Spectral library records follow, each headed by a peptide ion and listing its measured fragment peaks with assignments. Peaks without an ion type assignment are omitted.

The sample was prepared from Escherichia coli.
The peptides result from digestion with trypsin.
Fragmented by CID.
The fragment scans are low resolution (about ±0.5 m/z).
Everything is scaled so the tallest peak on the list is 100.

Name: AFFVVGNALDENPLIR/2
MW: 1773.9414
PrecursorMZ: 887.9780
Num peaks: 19
498.26 60 y4
564.34 22 b5
612.29 68 y5
741.23 23 y6
788.31 34 b8-H2O
856.41 100 y7
857.42 54 y7 M+1
902.48 22 b9-NH3
919.49 23 b9
969.40 52 y8
1034.40 21 b10
1040.59 21 y9
1146.40 33 b11-NH3
1163.51 33 b11
1211.46 54 y11
1277.47 40 b12
1278.43 21 b12 M+1
1310.50 31 y12
1600.67 22 b15
Conf.: firm, 99%

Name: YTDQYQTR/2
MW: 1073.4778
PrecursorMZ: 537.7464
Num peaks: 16
237.10 17 a2
265.03 21 b2
276.09 17 y2
404.15 16 y3
456.15 8 y7 2+
508.22 16 b4
509.07 7 b4 M+1
528.47 100 precursor-H2O 2+
567.23 26 y4
568.14 8 y4 M+1
671.24 24 b5
695.27 16 y5
799.24 11 b6
810.23 79 y6
811.24 23 y6 M+1
911.37 12 y7
Conf.: firm, 99%

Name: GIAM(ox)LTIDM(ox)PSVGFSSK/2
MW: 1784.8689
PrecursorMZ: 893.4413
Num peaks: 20
525.18 30 y5
585.14 14 b6-H2O
603.17 21 b6
624.12 17 y6
698.21 36 b7-H2O
716.33 15 b7
772.94 42 y14 2+
808.41 100 y8 or y15 2+
813.25 18 b8-H2O
831.26 41 b8
884.78 65 precursor-H2O 2+
955.31 33 y9
960.28 15 b9-H2O
978.35 30 b9
1070.25 100 y10
1071.36 33 y10 M+1
1183.34 55 y11
1261.40 24 b12
1284.53 44 y12
1285.35 15 y12 M+1
Conf.: firm, 99%

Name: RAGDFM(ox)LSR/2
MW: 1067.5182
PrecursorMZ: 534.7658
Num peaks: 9
374.96 34 y3
376.13 6 y3 M+1
504.13 7 y4-H2O
505.08 10 y4-NH3
522.09 29 y4
525.64 100 precursor-H2O 2+
547.16 23 b5
694.25 54 b6
807.28 8 b7
Conf.: good, 90%